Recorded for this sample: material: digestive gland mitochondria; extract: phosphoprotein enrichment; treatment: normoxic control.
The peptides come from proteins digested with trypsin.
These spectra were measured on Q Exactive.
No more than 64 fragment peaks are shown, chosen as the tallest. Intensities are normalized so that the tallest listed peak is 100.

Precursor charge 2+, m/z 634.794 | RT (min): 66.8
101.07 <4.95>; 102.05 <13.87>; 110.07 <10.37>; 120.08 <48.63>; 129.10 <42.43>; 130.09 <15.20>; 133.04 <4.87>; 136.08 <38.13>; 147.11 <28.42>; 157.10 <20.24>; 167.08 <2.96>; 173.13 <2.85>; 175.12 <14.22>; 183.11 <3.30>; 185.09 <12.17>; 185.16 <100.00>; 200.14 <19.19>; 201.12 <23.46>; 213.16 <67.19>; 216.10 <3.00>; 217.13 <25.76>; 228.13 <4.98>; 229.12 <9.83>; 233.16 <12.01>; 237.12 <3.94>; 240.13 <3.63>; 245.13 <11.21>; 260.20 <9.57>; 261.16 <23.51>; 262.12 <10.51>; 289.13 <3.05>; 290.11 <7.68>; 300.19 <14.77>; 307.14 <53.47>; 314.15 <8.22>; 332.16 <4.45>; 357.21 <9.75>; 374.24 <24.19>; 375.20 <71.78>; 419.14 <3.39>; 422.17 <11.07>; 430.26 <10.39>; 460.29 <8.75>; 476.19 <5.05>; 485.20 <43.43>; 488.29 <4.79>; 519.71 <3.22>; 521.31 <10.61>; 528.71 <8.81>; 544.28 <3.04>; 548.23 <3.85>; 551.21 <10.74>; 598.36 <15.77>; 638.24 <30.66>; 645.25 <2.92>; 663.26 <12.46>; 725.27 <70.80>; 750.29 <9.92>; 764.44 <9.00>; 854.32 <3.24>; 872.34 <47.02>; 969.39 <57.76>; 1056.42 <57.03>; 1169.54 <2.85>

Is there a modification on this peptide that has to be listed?
Yes, the peptide bears carbamidomethylation on C10.

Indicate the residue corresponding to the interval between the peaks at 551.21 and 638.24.
The two peaks differ by 87.03; this matches serine (S), residue mass 87.03.

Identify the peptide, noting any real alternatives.
VLSPFSSEDC[Carbamidomethyl]K
Probability correct: 0.99

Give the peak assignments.
y1 at 147.11; y2 at 307.14; y3 at 422.17; y4 at 551.21; y5 at 638.24; y6 at 725.27; y7 at 872.34; y8 at 969.39; y8(2+) at 485.20; y9 at 1056.42; y9(2+) at 528.71; b2 at 213.16; b3 at 300.19; y1-H2O at 129.10; y1-NH3 at 130.09; y2-H2O at 289.13; y2-NH3 at 290.11; y8-H2O(2+) at 476.19; y9-H2O(2+) at 519.71; a2 at 185.16; int. SP-CO at 157.10; int. SP-H2O at 167.08; int. LS-CO at 173.13; int. LS-H2O at 183.11; int. SP at 185.09; int. LS at 201.12; int. PF-CO at 217.13; int. PF at 245.13; int. SPF-H2O at 314.15; int. SPF at 332.16; int. SSED at 419.14; int. PFSSE at 548.23; int. PFSSED at 663.26; imm(E) at 102.05; imm(F) at 120.08; imm(C(cam)) at 133.04

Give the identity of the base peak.
m/z 185.16 is labelled a2, which refers to the first 2 residues (VL), charge 1+, minus CO.

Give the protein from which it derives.
Pyruvate dehydrogenase E1 component subunit beta (MEDL_38366, A0A8S3T3Y9), residues 174 to 184; number of other genes with the same peptide: 1.

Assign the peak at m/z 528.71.
m/z 528.71 is identified as y9(2+), representing the last 9 residues (SPFSSEDCK), charge 2+.

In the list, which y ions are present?
y1, y2, y3, y4, y5, y6, y7, y8 and y9.